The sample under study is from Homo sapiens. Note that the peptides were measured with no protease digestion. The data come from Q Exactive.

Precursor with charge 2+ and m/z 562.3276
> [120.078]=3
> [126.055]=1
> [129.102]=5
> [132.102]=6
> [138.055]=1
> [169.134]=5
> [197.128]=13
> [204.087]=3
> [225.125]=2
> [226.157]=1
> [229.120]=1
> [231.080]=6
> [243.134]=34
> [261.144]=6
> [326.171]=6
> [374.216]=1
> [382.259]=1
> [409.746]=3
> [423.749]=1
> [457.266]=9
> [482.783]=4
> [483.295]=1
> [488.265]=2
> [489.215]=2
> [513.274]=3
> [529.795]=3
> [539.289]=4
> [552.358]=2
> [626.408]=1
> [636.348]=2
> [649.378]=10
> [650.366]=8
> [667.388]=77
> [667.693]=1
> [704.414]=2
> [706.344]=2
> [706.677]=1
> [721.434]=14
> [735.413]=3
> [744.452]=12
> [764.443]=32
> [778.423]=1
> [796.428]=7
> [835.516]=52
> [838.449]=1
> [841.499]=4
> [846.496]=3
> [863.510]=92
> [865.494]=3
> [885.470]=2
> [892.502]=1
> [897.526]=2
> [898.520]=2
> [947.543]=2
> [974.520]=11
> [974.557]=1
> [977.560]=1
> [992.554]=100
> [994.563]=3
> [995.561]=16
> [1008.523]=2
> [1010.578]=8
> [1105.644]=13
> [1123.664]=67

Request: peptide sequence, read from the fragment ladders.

The precursor m/z of 562.3276 at charge 2+ translates to a neutral mass of 1122.641 Da.

Reading the y ions from the C-terminus, with water plus a proton (19.018) as the start:
y1 132.102: +113.084 = L/I
y2 261.144: +129.042 = E
y4 457.266: +196.122 = a gap that may be P + V (this step gives no order)
y ion 995.561: +538.295 = residues not identified by this step
Last y ion to whole peptide (MH+): 128.09 = K

The b-ion series, read from the N-terminus, with a start of 1.007 (one proton):
b2 226.157: +225.150 = a gap that may be K + P (this step gives no order)
b3 382.259: +156.102 = R
b5 552.358: +170.099 = a gap that may be A + V, or G + L/I (this step gives no order)
b6 667.388: +115.030 = D
b7 764.443: +97.055 = P
b8 863.510: +99.067 = V
b9 992.554: +129.044 = E
Subtracting water and the last b ion from MH+: 113.08 = L/I

From b 226.157, y 995.561 and the neutral mass: 97.06 = P

Together the steps give KPR<170.099>DPVEL, with each open stretch written as its mass. Mass does not tell L from I, so L stands for either.

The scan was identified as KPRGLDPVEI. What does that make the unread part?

Gap 170.099 -> GL (170.106)
The peptide's calculated mass is 1122.640 Da.

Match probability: 99%
Explained peaks: b9 at 992.554 | b8 at 863.510 | b6 at 667.388 | a8 at 835.516 | y2-H2O at 243.134 | b7 at 764.443 | y9 at 995.561 | int PV at 197.128 | b6-H2O at 649.378 | y4 at 457.266 | b6-NH3 at 650.366 | y1 at 132.102 | int LDP at 326.171 | y2 at 261.144 | int PV-CO at 169.134 | b8-NH3 at 846.496 | b5 at 552.358 | b9-NH3^2 at 488.265 | int PRGLDP at 636.348 | b2 at 226.157 | int LD at 229.120 | b7-NH3^2 at 374.216 | b8-NH3^2 at 423.749 | b3 at 382.259